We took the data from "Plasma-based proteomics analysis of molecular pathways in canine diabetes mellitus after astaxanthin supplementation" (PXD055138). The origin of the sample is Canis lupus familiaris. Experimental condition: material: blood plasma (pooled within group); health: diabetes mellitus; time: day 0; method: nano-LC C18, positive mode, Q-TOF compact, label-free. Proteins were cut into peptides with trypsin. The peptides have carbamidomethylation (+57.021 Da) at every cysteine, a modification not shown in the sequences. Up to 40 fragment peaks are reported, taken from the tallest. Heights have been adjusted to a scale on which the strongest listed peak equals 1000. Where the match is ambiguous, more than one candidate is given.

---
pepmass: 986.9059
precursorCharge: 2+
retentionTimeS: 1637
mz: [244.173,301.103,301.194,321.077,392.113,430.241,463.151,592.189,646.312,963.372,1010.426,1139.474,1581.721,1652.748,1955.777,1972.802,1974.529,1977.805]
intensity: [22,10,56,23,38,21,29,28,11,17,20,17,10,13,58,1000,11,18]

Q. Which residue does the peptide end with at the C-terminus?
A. Lysine (K).

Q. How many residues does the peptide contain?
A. Residue count: 17.

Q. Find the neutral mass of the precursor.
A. 1971.797 Da, which is the difference m/z − 1.00728 multiplied by 2.

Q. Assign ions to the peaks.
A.
244.173,y2
301.194,y3
321.077,b2
392.113,b3
430.241,y4
463.151,b4
592.189,b5
646.312,y6
963.372,b8
1010.426,y9
1139.474,y10
1581.721,y14
1652.748,y15
1972.802,parent

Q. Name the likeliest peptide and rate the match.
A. CCAAENKEGCFSEEGPK (0.99)

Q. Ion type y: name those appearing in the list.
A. y2, y3, y4, y6, y9, y10, y14 and y15.